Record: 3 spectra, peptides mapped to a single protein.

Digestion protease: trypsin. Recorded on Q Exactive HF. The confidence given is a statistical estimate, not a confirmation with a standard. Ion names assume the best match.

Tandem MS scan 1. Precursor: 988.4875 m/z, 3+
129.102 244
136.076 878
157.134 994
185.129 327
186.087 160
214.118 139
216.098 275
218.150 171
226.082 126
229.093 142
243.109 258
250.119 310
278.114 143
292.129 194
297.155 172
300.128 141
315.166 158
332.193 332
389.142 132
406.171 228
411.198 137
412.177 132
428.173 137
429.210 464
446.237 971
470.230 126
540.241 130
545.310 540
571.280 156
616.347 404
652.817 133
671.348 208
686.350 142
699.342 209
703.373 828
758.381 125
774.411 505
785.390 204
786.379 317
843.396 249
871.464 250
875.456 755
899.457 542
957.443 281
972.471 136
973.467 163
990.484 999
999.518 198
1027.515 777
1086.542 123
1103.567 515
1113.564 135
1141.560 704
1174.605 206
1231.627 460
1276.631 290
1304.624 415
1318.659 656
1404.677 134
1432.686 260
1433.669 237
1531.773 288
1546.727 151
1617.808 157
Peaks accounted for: y1-H2O 129.102, imm(Y) 136.076, a2 157.134, b2 185.129, internal QG 186.087, internal VN 214.118, internal SGA 216.098, y2 218.150, internal NN 229.093, internal QN 243.109, internal NY-CO 250.119, internal NY 278.114, internal YQ 292.129, internal NNA 300.128, y3-NH3 315.166, y3 332.193, internal QNY 406.171, y4-NH3 429.210, y4 446.237, y5 545.310, b11^2 571.280, y6 616.347, b12^2 652.817, a7 671.348, y7-NH3 686.350, b7 699.342, y7 703.373, a8 758.381, y8 774.411, b8 786.379, a9 871.464, y9 875.456, b9 899.457, y10-H2O 972.471, y10-NH3 973.467, y10 990.484, a10 999.518, b10 1027.515, y11-NH3 1086.542, y11 1103.567, a11 1113.564, b11 1141.560, y12 1174.605, y13 1231.627, a12 1276.631, b12 1304.624, y14 1318.659, b13 1432.686, y17 1531.773, b15 1546.727
Top candidate: AIGDARDSLQNYQGGVSGAIDTASAVNNAK (confident)

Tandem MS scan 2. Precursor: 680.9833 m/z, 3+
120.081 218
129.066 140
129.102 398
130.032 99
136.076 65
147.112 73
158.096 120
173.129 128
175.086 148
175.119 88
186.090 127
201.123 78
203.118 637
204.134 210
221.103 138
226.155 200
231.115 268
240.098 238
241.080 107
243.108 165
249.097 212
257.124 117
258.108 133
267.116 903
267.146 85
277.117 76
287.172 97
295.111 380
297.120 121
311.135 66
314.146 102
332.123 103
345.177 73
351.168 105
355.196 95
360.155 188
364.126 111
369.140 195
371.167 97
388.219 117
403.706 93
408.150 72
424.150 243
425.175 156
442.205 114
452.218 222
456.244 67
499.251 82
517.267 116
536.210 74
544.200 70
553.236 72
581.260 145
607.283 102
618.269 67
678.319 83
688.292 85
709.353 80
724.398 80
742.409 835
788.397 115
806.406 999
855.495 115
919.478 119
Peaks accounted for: imm(F) 120.081, y1-H2O 129.102, y1 147.112, y2 204.134, a2 267.116, y3-CH4SO 287.172, b2 295.111, internal QAN 314.146, y3 351.168, internal PKE 355.196, b3-CH4SO 360.155, internal NQQ 371.167, y4-CH4SO 388.219, y7^2 403.706, b3 424.150, internal QANQ 442.205, y4 452.218, internal PKET 456.244, y5 581.260, b6-CH4SO 688.292, y6 709.353, y7-CH4SO 742.409, y7-H2O 788.397, y7 806.406, y8-CH4SO 855.495
Top candidate: M(+15.99)FEEQANQQIPKETM(+15.99)GK (confident)

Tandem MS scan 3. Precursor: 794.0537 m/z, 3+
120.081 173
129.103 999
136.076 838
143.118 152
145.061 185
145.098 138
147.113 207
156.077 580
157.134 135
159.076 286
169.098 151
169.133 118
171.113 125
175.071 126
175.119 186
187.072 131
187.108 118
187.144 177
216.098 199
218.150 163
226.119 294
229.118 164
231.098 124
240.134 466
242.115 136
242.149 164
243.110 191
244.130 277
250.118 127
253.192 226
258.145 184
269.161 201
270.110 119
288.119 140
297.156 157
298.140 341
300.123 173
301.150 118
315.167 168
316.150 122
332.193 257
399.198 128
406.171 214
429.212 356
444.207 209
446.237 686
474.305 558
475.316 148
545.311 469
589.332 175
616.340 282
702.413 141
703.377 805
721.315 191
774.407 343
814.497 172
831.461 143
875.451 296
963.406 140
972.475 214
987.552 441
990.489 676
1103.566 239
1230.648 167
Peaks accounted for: y1-H2O 129.103, imm(Y) 136.076, internal AV-CO 143.118, internal SG 145.061, y1 147.113, internal AS 159.076, internal VS-H2O 169.098, internal AV 171.113, a2 175.071, internal VS 187.108, internal SGA 216.098, y2 218.150, internal GVS-H2O 226.119, internal ID 229.118, internal SAV-H2O 240.134, internal LQ 242.149, internal QN 243.110, internal GVS 244.130, internal SAV 258.145, internal DTA-H2O 270.110, internal DTA 288.119, b3-H2O 298.140, internal GGVS 301.150, y3-NH3 315.167, b3 316.150, y3 332.193, internal AVNN 399.198, internal QNY 406.171, y4-NH3 429.212, b4 444.207, y4 446.237, y5 545.311, y6 616.340, y7 703.377, b6 721.315, y8 774.407, y9 875.451, b9 963.406, y10-H2O 972.475, y10 990.489, y11 1103.566
Top candidate: DSLQNYQGGVSGAIDTASAVNNAK (confident)

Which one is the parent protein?
Hydrophobic surface binding protein A (NFIA_004090, A1DK14, Neosartorya fischeri).

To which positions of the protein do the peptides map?
AIGDARDSLQNYQGGVSGAIDTASAVNNAK (36-65), DSLQNYQGGVSGAIDTASAVNNAK (42-65), MFEEQANQQIPKETMGK (136-152).

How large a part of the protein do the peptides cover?
27% of the protein: 47 of 172 residues.